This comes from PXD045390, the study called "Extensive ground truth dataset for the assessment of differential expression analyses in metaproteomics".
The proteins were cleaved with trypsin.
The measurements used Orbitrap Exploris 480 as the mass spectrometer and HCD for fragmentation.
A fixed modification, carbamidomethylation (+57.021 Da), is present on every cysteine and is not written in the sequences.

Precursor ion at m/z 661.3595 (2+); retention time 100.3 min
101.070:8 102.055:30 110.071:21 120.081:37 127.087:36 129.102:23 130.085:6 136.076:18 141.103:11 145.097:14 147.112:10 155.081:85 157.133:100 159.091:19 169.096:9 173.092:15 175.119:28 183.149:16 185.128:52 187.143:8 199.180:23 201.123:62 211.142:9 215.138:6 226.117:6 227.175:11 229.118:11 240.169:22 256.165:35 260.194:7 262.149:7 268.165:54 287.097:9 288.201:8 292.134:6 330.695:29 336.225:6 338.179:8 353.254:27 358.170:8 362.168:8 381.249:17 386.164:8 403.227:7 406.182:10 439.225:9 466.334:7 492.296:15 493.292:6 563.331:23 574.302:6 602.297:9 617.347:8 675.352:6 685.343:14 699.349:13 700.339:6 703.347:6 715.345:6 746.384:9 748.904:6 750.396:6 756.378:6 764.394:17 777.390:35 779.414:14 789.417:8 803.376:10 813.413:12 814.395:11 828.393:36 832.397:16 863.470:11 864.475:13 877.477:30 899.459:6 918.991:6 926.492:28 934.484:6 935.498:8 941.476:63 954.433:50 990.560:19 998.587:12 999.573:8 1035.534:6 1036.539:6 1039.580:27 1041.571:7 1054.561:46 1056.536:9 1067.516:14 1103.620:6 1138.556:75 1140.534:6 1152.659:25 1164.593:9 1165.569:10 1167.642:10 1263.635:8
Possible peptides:
1. GPIILEM(+15.99)LTYR | 0.99
Mods: oxidation on M7 | Calculated mass: 1320.7112 Da | Mass error: -5.1 ppm | Share of listed intensity explained: 33%
Identified fragments:
ion	m/z
b2+	155.081
y7+	941.476
b3+	268.165
y8+	1054.561
y6+	828.393
a2+	127.087
imm. E	102.055
y7-CH4SO+	877.477
y1+	175.119
a4+	353.254
a3+	240.169
y8-CH4SO+	990.560
imm. Y	136.076
b4+	381.249
y6-CH4SO+	764.394
y5+	699.349
y6-NH3++	406.182
y9+	1167.642
y3+	439.225
y2+	338.179
y8-H2O+	1036.539